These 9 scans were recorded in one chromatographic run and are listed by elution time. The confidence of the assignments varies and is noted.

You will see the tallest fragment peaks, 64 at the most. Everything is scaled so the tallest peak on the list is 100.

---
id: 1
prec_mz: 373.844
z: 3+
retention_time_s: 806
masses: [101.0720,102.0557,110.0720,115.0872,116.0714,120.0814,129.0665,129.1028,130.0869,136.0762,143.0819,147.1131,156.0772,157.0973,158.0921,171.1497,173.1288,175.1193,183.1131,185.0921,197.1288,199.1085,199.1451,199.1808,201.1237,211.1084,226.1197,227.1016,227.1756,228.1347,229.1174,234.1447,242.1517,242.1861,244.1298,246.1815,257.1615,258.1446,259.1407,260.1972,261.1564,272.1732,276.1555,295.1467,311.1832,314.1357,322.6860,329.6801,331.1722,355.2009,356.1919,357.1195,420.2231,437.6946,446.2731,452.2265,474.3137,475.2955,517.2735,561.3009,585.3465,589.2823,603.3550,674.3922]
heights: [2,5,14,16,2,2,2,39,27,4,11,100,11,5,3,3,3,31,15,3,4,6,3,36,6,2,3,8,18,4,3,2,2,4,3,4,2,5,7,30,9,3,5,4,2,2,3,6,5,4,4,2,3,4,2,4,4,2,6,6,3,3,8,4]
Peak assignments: [(102.0557, "a_1"), (110.0720, "imm H"), (158.0921, "y_1-NH3"), (175.1193, "y_1"), (201.1237, "a_2"), (211.1084, "b_2-H2O"), (229.1174, "b_2"), (295.1467, "y_4++"), (437.6946, "y_7-NH3++"), (452.2265, "y_3"), (589.2823, "y_4")]
Possible peptides:
#1 EVNSTHW[Trp->Kynurenin]SR (less likely)
#2 EVDDEQKEK (less likely)
The evidence is split between these peptides.

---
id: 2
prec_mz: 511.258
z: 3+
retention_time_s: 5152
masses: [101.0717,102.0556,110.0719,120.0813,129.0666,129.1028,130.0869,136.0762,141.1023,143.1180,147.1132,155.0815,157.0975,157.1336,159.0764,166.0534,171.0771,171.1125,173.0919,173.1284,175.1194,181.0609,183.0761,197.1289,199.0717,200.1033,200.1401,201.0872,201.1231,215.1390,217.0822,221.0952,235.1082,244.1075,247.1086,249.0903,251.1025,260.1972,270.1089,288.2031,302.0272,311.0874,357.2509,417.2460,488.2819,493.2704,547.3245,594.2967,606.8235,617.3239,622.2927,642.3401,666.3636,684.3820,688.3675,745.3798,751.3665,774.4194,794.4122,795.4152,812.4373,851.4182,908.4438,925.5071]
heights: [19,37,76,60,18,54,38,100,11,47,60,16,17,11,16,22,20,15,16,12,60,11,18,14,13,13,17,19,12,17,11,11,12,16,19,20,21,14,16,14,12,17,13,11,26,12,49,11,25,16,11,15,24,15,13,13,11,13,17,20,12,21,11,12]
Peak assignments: [(101.0717, "imm Q"), (102.0556, "imm E"), (110.0719, "imm H"), (129.1028, "y_1-H2O"), (130.0869, "y_1-NH3"), (147.1132, "y_1"), (221.0952, "a_2"), (249.0903, "b_2"), (260.1972, "y_2"), (547.3245, "y_4"), (606.8235, "y_10++"), (642.3401, "y_11++"), (684.3820, "y_5"), (795.4152, "y_6-NH3"), (812.4373, "y_6")]
Possible peptides:
#1 M[Oxidation]TASEALQHPW[Trp->Kynurenin]LK (highly likely)
Mods: oxidation on M1 and oxidation to kynurenine on W11
Calculated mass: 1530.7501 Da
Protein match: Titin (TTN, Q8WZ42)
Location: 32421-32433
Order not shown by the fragments: M1-T2, S4-L7, P10-W11

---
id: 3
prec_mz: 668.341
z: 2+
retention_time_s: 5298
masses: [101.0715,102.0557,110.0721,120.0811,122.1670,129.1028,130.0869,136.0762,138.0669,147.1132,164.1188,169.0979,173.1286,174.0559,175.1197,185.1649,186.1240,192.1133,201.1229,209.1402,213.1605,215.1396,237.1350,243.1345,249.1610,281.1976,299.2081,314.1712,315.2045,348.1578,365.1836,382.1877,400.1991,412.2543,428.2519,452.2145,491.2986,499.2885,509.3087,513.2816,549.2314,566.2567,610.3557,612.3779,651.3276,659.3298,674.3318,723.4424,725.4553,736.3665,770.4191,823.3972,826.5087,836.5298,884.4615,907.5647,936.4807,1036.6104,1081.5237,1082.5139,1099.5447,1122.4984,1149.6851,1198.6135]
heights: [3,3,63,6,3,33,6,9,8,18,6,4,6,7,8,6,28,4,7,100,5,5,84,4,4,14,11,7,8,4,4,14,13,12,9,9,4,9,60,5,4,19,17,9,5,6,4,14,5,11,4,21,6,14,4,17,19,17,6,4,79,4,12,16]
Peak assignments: [(110.0721, "imm H"), (129.1028, "y_1-H2O"), (130.0869, "y_1-NH3"), (136.0762, "imm Y"), (147.1132, "y_1"), (173.1286, "int(LS-CO)"), (201.1229, "int(LS)"), (209.1402, "a_2"), (237.1350, "b_2"), (348.1578, "y_2-NH3"), (365.1836, "y_2"), (382.1877, "b_3-H2O"), (400.1991, "b_3"), (452.2145, "y_3"), (513.2816, "b_4"), (549.2314, "y_4-NH3"), (566.2567, "y_4"), (659.3298, "parent-H2O++"), (736.3665, "y_6"), (770.4191, "b_7"), (823.3972, "y_7"), (884.4615, "b_8"), (936.4807, "y_8"), (1082.5139, "y_9-NH3"), (1099.5447, "y_9"), (1198.6135, "y_10")]
Possible peptides:
#1 HVYLSGINSW[Dioxidation]K (highly likely)
Mods: dioxidation on W10
Calculated mass: 1334.6619 Da
Protein match: Carnitine O-palmitoyltransferase 1, muscle isoform (CPT1B, Q92523)
Location: 30-40
Order not shown by the fragments: G6-I7

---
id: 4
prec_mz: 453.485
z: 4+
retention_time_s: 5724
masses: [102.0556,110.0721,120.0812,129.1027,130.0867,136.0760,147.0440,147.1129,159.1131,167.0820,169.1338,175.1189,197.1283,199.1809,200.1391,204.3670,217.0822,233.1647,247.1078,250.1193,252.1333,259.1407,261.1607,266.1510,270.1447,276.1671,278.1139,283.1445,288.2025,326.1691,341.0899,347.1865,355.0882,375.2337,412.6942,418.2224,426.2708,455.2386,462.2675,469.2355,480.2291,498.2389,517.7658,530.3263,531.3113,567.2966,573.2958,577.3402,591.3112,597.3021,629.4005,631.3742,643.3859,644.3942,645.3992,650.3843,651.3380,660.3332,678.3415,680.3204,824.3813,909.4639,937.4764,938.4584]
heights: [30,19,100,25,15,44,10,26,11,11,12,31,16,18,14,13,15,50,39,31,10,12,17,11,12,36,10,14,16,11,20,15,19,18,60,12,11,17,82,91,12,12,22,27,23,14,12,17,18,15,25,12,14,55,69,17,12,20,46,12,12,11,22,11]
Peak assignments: [(102.0556, "imm E"), (110.0721, "imm H"), (175.1189, "y_1"), (259.1407, "y_2-NH3"), (276.1671, "y_2"), (375.2337, "y_3"), (412.6942, "b_7++"), (462.2675, "y_4"), (469.2355, "b_8++"), (480.2291, "b_4"), (517.7658, "b_9++"), (567.2966, "b_10++"), (573.2958, "y_5-H2O"), (591.3112, "y_5"), (660.3332, "y_6-H2O"), (678.3415, "y_6"), (824.3813, "b_7")]
Possible peptides:
#1 DAHRPGW[Trp->Kynurenin]LPVSESVTR (highly likely)
Mods: oxidation to kynurenine on W7
Calculated mass: 1809.9122 Da
Protein match: Titin (TTN, Q8WZ42)
Location: 30800-30815
Order not shown by the fragments: D1-R4, P5-W7

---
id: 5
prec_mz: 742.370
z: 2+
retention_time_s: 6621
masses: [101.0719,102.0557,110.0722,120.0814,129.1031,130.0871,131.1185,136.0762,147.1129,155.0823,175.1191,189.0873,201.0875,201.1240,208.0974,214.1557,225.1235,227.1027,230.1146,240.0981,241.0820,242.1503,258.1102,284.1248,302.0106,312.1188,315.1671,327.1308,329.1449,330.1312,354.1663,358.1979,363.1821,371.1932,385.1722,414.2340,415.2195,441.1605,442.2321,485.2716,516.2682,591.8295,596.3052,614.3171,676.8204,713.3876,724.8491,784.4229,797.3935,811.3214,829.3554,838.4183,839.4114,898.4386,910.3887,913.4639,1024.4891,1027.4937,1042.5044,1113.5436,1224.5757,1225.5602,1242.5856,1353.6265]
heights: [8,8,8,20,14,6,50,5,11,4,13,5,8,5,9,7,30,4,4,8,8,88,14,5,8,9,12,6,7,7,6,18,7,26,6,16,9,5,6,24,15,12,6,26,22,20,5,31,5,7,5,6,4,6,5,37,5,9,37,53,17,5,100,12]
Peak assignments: [(101.0719, "imm Q"), (102.0557, "imm E"), (129.1031, "y_1-H2O"), (130.0871, "y_1-NH3"), (147.1129, "y_1"), (201.0875, "int(EA)"), (201.1240, "y_2-NH3"), (214.1557, "a_2"), (225.1235, "b_2-NH3"), (230.1146, "int(QE-CO)"), (240.0981, "int(QE-H2O)"), (242.1503, "b_2"), (258.1102, "int(QE)"), (312.1188, "int(EAE-H2O)"), (315.1671, "y_3"), (329.1449, "int(QEA)"), (330.1312, "int(EAE)"), (354.1663, "b_3-NH3"), (371.1932, "b_3"), (414.2340, "y_4"), (442.2321, "b_4"), (485.2716, "y_5"), (596.3052, "y_6-H2O"), (614.3171, "y_6"), (676.8204, "y_13-H2O++"), (713.3876, "y_7"), (784.4229, "y_8"), (913.4639, "y_9"), (1024.4891, "y_10-H2O"), (1042.5044, "y_10"), (1113.5436, "y_11"), (1224.5757, "y_12-H2O"), (1225.5602, "y_12-NH3"), (1242.5856, "y_12"), (1353.6265, "y_13-NH3")]
Possible peptides:
#1 LQEAEEAVEAVN[Ammonia-loss]AK (more likely than not)

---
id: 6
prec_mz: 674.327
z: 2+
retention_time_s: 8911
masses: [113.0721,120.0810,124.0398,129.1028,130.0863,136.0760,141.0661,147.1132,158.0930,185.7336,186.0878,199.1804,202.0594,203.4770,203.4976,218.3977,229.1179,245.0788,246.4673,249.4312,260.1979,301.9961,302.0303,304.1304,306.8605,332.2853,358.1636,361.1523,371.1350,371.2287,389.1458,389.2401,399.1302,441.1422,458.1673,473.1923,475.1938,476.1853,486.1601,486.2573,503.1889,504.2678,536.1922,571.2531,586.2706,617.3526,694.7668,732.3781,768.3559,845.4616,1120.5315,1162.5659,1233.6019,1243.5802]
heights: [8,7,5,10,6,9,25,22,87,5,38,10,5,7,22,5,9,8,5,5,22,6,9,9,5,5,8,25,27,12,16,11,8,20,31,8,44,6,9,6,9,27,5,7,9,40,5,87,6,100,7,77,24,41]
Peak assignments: [(129.1028, "y_1-H2O"), (130.0863, "y_1-NH3"), (136.0760, "imm Y"), (147.1132, "y_1"), (158.0930, "a_2"), (186.0878, "b_2"), (229.1179, "int(ID)"), (245.0788, "int(DE)"), (260.1979, "y_2"), (358.1636, "int(LDE)"), (371.2287, "y_3-H2O"), (389.1458, "int(AD[Dehydrated]GY)"), (389.2401, "y_3"), (473.1923, "int(DLDE)"), (475.1938, "a_5"), (486.1601, "b_5-NH3"), (486.2573, "y_4-H2O"), (503.1889, "b_5"), (504.2678, "y_4"), (617.3526, "y_5"), (732.3781, "y_6"), (845.4616, "y_7"), (1162.5659, "y_10"), (1233.6019, "y_11")]
Possible peptides:
#1 NAD[Dehydrated]GYIDLDELK (highly likely)
Mods: dehydration on D3
Calculated mass: 1346.6354 Da
Protein match: Troponin C, slow skeletal and cardiac muscles (TNNC1, P63316)
Location: 107-118
Order not shown by the fragments: D3-Y5

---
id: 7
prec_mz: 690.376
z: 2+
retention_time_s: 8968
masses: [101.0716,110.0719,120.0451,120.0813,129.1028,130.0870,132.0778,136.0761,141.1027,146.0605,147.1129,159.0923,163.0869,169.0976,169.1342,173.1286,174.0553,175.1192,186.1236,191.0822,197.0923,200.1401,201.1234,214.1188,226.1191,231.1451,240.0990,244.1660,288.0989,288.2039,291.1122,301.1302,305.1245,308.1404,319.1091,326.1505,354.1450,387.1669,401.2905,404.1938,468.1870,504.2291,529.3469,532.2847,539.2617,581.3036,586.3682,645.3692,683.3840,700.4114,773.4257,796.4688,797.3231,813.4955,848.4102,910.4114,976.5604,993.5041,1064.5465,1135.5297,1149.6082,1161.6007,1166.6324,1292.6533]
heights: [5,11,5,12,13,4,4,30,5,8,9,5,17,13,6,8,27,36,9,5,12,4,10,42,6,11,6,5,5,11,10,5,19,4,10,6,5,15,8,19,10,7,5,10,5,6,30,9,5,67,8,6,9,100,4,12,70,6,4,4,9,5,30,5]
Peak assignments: [(101.0716, "imm Q"), (136.0761, "imm Y"), (159.0923, "imm W"), (175.1192, "y_1"), (186.1236, "a_2"), (197.0923, "b_2-NH3"), (214.1188, "b_2"), (288.2039, "y_2"), (305.1245, "int(NW[Trp->Kynurenin])"), (326.1505, "int(W[Trp->Kynurenin]Y-CO)"), (354.1450, "int(W[Trp->Kynurenin]Y)"), (387.1669, "b_3-NH3"), (401.2905, "y_3"), (404.1938, "b_3"), (468.1870, "int(NW[Trp->Kynurenin]Y)"), (529.3469, "y_4"), (586.3682, "y_5"), (683.3840, "y_6-NH3"), (700.4114, "y_6"), (796.4688, "y_7-NH3"), (813.4955, "y_7"), (976.5604, "y_8"), (1149.6082, "y_9-NH3"), (1166.6324, "y_9")]
Possible peptides:
#1 VNW[Trp->Kynurenin]YLNGQLIR (highly likely)
Mods: oxidation to kynurenine on W3
Calculated mass: 1378.7357 Da
Protein match: Titin (TTN, Q8WZ42)
Location: 1872-1882
Order not shown by the fragments: V1-N2

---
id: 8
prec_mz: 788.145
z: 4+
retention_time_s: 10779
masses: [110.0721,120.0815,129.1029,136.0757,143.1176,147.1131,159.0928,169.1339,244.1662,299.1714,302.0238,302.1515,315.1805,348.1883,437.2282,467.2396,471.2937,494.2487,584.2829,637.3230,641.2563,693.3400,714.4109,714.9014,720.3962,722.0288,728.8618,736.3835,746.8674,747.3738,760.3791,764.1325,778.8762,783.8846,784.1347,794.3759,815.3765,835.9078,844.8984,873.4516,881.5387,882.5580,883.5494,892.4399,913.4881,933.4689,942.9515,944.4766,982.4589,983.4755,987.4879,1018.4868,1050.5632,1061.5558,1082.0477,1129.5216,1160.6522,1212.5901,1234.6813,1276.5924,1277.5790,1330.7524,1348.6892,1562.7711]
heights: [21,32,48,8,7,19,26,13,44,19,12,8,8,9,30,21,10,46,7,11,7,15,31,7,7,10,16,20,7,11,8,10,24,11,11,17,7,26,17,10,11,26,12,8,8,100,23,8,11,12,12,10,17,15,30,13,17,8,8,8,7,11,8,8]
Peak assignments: [(110.0721, "imm H"), (129.1029, "y_1-H2O"), (136.0757, "imm Y"), (147.1131, "y_1"), (159.0928, "imm W"), (315.1805, "int(WK)"), (348.1883, "y_4"), (437.2282, "b_8++"), (467.2396, "y_9++"), (494.2487, "b_9++"), (584.2829, "b_11-H2O++"), (637.3230, "b_6"), (693.3400, "b_13++"), (728.8618, "b_14++"), (736.3835, "b_7"), (783.8846, "parent-NH3++++"), (784.1347, "parent-NH3++++ 13C"), (794.3759, "b_15++"), (835.9078, "b_16-H2O++"), (844.8984, "b_16++"), (873.4516, "b_8"), (892.4399, "b_17-H2O++"), (933.4689, "y_9"), (942.9515, "b_18-H2O++"), (987.4879, "b_9"), (1061.5558, "y_10"), (1082.0477, "y_20++"), (1348.6892, "y_12")]
Possible peptides:
#1 PPVDVEVHNPTAEAMTITWKPPLYDGGSK (highly likely)
Mods: none
Calculated mass: 3148.5539 Da
Protein match: Titin (TTN, Q8WZ42)
Location: 15509-15537
Order not shown by the fragments: P1-E6, P10-E13, T18-W19, P21-D25, G26-S28

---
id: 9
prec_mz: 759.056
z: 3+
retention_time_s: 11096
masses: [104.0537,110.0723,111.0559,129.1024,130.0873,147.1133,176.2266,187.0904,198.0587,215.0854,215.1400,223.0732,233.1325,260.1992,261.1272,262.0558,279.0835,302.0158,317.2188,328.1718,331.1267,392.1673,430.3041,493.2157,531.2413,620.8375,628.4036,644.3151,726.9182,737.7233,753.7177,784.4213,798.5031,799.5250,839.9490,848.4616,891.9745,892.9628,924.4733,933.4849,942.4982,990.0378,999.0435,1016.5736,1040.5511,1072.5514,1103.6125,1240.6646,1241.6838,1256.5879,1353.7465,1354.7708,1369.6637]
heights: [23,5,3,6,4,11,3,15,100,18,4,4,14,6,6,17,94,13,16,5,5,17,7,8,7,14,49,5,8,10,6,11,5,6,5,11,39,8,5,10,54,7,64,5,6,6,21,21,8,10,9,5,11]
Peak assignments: [(104.0537, "imm M"), (110.0723, "imm H"), (129.1024, "y_1-H2O"), (130.0873, "y_1-NH3"), (147.1133, "y_1"), (215.0854, "b_2-CH4SO"), (215.1400, "int(IT)"), (233.1325, "int(M[Oxidation]I-CO)"), (260.1992, "y_2"), (261.1272, "int(M[Oxidation]I)"), (279.0835, "b_2"), (317.2188, "y_3"), (328.1718, "b_3-CH4SO"), (331.1267, "int(SQD)"), (392.1673, "b_3"), (430.3041, "y_4"), (493.2157, "b_4"), (620.8375, "y_11++"), (628.4036, "y_6"), (726.9182, "y_13++"), (737.7233, "parent-CH4SO+++"), (784.4213, "y_14++"), (798.5031, "y_8"), (839.9490, "y_15-NH3++"), (848.4616, "y_15++"), (891.9745, "y_16++"), (933.4849, "y_17-H2O++"), (942.4982, "y_17++"), (990.0378, "y_18-H2O++"), (999.0435, "y_18++"), (1016.5736, "y_9"), (1072.5514, "y_19++"), (1103.6125, "y_10"), (1240.6646, "y_11"), (1353.7465, "y_12")]
Possible peptides:
#1 MM[Oxidation]ITSQDVLHSW[Dioxidation]AVPTLGLK (more likely than not)
#2 M[Oxidation]MITSQDVLHSW[Dioxidation]AVPTLGLK (less likely)
Positional isomers that this scan does not fully resolve.
Protein match: Cytochrome c oxidase subunit 2 (MT-CO2, P00403)
Location: 152-171

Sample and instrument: The material is from Homo sapiens. The sample: run type: pooled QC; method: Q Exactive HF-X, label-free data-dependent acquisition, unfractionated. The protease used was trypsin. Which fragmentation method? HCD.